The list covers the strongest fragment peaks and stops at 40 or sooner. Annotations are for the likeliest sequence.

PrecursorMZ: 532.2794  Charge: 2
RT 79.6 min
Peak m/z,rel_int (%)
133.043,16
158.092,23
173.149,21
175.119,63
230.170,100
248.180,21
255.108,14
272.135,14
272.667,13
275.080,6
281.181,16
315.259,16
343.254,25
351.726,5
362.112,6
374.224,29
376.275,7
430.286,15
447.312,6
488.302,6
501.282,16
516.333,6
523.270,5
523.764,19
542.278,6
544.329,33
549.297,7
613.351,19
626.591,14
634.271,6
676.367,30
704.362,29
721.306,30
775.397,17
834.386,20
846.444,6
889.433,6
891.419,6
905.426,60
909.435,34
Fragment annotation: immonium C(cam) at 133.043; y1-NH3 at 158.092; y1 at 175.119; intact tag at 230.170; y2-NH3 at 272.135; a1 at 315.259; b1 at 343.254; internal-SNC(+57.02) at 362.112; b2 at 430.286; a3 at 516.333; prec-H2O^2+ at 523.270; prec-NH3^2+ at 523.764; b3 at 544.329; y5 at 634.271; a4 at 676.367; b4 at 704.362; y6 at 721.306; b5 at 775.397; b6 at 889.433
Putative peptide: (+229.16)-LSNC(+57.02)ANR [99%]
Modified residues: a TMT 6/10/11-plex tag on the N-terminus and carbamidomethylation on C4 | Molecular formula: C39[13C]4H75N14[15N]O14S | Monoisotopic mass: 1062.5443 Da | Mass error: -0.1 ppm | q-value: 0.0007 | Taxon: Homo sapiens | Neutral mass: 1062.544 Da | Residues whose order the peaks leave open: none

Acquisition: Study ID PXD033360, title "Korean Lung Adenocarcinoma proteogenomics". Taxon: Homo sapiens. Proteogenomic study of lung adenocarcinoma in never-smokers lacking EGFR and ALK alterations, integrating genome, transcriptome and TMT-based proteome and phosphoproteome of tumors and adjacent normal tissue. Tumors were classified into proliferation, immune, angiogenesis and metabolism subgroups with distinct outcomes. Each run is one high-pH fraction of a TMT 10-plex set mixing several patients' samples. Experimental condition: material: lung tissue; clinical group: never-smoker lung adenocarcinoma without EGFR or ALK alteration; extract: tryptic peptides, high-pH reversed-phase fraction, global proteome; fraction: 17. The sample was digested using trypsin. Acquisition: HCD on Q Exactive.